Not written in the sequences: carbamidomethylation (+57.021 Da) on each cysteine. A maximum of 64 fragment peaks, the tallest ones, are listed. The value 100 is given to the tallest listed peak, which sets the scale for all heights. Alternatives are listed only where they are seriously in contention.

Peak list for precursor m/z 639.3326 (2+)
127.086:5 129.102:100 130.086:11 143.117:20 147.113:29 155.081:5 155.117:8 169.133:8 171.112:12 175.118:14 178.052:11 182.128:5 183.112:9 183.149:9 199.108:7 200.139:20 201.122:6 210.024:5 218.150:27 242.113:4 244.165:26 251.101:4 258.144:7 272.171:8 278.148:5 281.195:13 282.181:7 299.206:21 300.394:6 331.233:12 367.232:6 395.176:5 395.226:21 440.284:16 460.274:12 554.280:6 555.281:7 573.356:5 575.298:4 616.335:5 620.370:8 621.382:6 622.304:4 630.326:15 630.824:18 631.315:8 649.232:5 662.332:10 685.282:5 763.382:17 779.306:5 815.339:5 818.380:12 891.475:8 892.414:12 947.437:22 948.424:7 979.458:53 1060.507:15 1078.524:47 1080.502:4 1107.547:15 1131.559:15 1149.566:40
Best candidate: KAVSETSDELAK (99%)
Mods: none
Chemical formula: C53H92N14O22
Theoretical neutral mass: 1276.6511 Da
Mass error: -0.3 ppm
Bond coverage: 11 of 11
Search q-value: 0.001
Specificity: one end was not made by the enzyme
Order not shown by the fragments: none
Peak assignments: {"y1-H2O": 129.102, "y1-NH3": 130.086, "internal-AV-CO": 143.117, "y1": 147.113, "internal-AV": 171.112, "b2-H2O": 182.128, "b2-NH3": 183.112, "b2": 200.139, "y2-NH3": 201.122, "y2": 218.150, "internal-AVS": 258.144, "b3-H2O": 281.195, "b3-NH3": 282.181, "b3": 299.206, "y3": 331.233, "y4": 460.274, "y5": 575.298, "b6": 616.335, "parent-H2O(2+)": 630.326, "parent-NH3(2+)": 630.824, "y6": 662.332, "y7": 763.382, "b8": 818.380, "y8": 892.414, "b9": 947.437, "y9": 979.458, "b10": 1060.507, "y10": 1078.524, "b11": 1131.559, "y11": 1149.566}

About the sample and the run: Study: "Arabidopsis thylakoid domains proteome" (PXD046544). Sample from Arabidopsis thaliana. Recorded for this sample: strain: Col-0; genotype: wild type; material: thylakoid grana fraction. Digest: trypsin. Acquisition: HCD on Q Exactive.